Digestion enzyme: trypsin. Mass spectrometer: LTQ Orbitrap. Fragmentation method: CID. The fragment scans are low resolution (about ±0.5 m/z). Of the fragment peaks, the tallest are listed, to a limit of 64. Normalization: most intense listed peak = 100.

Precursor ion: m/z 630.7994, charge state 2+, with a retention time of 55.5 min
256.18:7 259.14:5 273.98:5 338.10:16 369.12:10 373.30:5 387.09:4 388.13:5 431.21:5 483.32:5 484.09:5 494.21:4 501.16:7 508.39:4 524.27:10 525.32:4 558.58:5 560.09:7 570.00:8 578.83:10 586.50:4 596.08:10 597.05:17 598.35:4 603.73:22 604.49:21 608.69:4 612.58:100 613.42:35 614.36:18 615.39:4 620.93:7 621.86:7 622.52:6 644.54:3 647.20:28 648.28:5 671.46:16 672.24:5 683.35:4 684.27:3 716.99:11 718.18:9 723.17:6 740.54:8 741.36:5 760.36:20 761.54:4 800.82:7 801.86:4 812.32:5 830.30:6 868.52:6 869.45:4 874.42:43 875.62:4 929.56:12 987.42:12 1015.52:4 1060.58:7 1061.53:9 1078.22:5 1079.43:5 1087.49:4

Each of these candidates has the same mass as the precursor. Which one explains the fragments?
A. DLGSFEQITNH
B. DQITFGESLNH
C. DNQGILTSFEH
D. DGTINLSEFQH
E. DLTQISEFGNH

D

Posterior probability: 99%
Fragment matches:
- b3-H2O+, 256.18
- b3+, 273.98
- b4-H2O+, 369.12
- b4+, 387.09
- y3+, 431.21
- b5+, 501.16
- y4+, 560.09
- b6-H2O+, 596.08
- y5+, 647.20
- y5+ M+1, 648.28
- b7-H2O+, 683.35
- y6+, 760.36
- y6+ M+1, 761.54
- b8-H2O+, 812.32
- b8+, 830.30
- y7+, 874.42
- y8+, 987.42
- b10-H2O+, 1087.49